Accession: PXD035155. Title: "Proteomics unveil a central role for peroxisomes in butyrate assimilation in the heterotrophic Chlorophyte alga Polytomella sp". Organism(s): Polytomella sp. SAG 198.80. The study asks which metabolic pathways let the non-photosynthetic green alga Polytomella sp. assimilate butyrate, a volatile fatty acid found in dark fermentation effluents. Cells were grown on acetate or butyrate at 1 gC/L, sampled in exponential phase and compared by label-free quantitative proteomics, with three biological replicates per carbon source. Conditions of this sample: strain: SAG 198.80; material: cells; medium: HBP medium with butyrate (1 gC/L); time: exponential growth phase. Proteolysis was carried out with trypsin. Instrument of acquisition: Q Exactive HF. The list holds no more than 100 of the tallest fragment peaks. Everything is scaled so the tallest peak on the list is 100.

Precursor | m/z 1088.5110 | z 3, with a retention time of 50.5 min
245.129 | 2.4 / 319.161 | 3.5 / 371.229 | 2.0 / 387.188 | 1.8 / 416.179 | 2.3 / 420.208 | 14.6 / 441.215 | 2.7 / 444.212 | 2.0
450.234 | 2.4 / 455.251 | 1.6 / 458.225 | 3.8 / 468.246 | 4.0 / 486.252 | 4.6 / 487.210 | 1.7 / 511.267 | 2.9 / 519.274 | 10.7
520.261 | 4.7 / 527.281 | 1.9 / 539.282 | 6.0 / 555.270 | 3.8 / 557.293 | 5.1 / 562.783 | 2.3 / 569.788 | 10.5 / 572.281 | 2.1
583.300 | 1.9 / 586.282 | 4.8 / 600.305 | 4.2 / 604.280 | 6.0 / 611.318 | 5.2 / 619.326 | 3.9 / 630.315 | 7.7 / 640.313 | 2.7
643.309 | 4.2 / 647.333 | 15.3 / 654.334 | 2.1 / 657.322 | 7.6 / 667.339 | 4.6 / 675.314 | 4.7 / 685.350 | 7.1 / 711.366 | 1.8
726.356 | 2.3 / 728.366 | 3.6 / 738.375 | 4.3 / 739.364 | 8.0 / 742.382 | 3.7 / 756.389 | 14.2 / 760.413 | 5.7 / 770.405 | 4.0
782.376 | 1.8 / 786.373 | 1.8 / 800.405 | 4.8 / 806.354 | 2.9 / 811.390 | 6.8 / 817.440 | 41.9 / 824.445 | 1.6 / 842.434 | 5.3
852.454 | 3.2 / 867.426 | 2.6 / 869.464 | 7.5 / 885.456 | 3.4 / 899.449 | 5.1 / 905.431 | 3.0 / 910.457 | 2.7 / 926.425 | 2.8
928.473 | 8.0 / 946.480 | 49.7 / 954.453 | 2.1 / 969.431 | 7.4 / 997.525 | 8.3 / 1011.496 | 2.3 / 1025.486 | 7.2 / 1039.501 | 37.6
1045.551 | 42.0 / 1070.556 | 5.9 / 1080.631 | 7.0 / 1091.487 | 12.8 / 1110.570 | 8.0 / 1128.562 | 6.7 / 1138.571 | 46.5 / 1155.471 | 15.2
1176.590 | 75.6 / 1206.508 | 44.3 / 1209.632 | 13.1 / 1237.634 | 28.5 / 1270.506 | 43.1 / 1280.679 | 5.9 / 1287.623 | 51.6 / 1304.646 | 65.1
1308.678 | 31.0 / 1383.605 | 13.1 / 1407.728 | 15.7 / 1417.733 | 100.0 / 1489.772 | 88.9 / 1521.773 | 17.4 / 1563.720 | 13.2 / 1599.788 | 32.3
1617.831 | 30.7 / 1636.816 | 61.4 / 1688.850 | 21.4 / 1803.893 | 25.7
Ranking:
#1 IAEERPDVEVVAVNDPFIDGEYMAYM[+15.9949]FK - more likely than not, 75%
Observed mass: 3262.511 Da
Matched peaks:
441.215	y3
520.261	b9²⁺
569.788	b10²⁺
604.280	y4
611.318	y5-CH4SO
619.326	b11²⁺
675.314	y5
806.354	y6
811.390	b7
867.426	b16²⁺
910.457	b8
969.431	y7
997.525	b18²⁺
1039.501	b9
1091.487	y9-CH4SO
1110.570	a10
1138.571	b10
1155.471	y9
1206.508	y10-CH4SO
1237.634	b11
1270.506	y10
1280.679	a12
1308.678	b12
1383.605	y11
1407.728	b13
1521.773	b14
1563.720	y13-CH4SO
1636.816	b15